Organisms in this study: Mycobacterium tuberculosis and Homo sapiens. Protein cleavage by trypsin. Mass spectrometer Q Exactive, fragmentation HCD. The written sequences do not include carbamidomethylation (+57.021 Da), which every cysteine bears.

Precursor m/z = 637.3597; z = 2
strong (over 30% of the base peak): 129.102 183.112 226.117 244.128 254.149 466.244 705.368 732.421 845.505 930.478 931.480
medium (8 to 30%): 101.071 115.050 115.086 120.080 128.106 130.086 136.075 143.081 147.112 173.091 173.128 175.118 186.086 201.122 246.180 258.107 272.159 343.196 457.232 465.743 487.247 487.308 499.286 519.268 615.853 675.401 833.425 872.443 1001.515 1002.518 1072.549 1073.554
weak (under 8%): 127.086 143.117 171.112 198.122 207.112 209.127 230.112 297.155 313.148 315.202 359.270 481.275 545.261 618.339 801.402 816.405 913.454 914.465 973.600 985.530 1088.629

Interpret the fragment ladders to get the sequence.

The precursor, m/z 637.3597 with charge state 2+, has neutral mass 1272.705 Da.

The y ladder begins at 19.018 (water plus a proton) and is read from the C-terminus:
y1 147.112: +128.094 = K
y2 246.180: +99.068 = V
y? 675.401: +429.221 = a gap, not read here
y? 732.421: +57.020 = G
y? 845.505: +113.084 = L/I
y? 973.600: +128.095 = K
y? 1088.629: +115.029 = D
The gap from the last y ion to the whole peptide (MH+) is 185.08, which corresponds to a gap (could be A + N, or G + Q, in either order)

Here is the b series, read from the N-terminus and starting from a proton (1.007):
b? 115.050: +114.043 = perhaps N, or G + G
b? 186.086: +71.036 = A

So far the sequence reads {114.043}ADKLG{429.221}VK, with masses in place of the unread parts. Mass does not tell L from I, so L stands for either.

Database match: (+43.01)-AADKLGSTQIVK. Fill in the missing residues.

114.043 Da is (+43.01)-A, whose residues add up to 114.043.
429.221 Da is STQI, whose residues add up to 429.222.
Calculated mass 1272.704 Da; observed 1272.705 Da.

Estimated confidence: probable, 85%
Ion assignments:
* 147.112 = y1+
* 246.180 = y2+
* 675.401 = y6+
* 732.421 = y7+
* 845.505 = y8+
* 973.600 = y9+
* 487.308 = y9++
* 1088.629 = y10+
* 115.050 = b1+
* 186.086 = b2+
* 129.102 = y1-H2O+
* 130.086 = y1-NH3+
* 101.071 = Imm-Q